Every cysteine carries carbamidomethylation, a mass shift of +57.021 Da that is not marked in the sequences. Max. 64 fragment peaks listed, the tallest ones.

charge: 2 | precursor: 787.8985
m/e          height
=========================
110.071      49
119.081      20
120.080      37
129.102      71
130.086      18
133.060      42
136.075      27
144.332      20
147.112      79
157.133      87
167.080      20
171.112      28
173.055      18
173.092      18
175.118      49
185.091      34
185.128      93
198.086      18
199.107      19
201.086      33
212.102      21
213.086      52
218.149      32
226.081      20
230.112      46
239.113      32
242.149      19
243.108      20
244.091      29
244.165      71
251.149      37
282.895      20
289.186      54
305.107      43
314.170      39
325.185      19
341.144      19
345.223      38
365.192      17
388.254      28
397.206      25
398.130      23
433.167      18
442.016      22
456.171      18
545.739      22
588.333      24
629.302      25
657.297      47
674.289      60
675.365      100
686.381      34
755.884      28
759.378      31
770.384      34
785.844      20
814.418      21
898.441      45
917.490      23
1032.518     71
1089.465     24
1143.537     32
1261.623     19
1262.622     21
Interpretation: LAETQDEISAEVAAK, 99%
Modifications: none; Precursor error: -0.7 ppm; Explained intensity: 36%; Cleavages seen: 10 of 14; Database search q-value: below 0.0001; Source protein: Zgc:158803 (LUC7L2, A0A671YHR5); Residues: 108-122; Measured neutral mass: 1573.782 Da
Marked peaks: 129.102 is y1-H2O, 130.086 is y1-NH3, 147.112 is y1, 157.133 is a2, 185.128 is b2, 218.149 is y2, 242.149 is internal-VAA, 289.186 is y3, 314.170 is b3, 388.254 is y4, 397.206 is b4-H2O, 588.333 is y6, 675.365 is y7, 917.490 is y9, 1032.518 is y10, 1261.623 is y12, 1262.622 is y12 isotope

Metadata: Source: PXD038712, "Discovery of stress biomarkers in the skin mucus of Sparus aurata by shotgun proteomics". The sample was prepared from Sparus aurata. The sample: material: skin mucus; treatment: hypoxia. Digestion: trypsin. Acquisition was done on Q Exactive.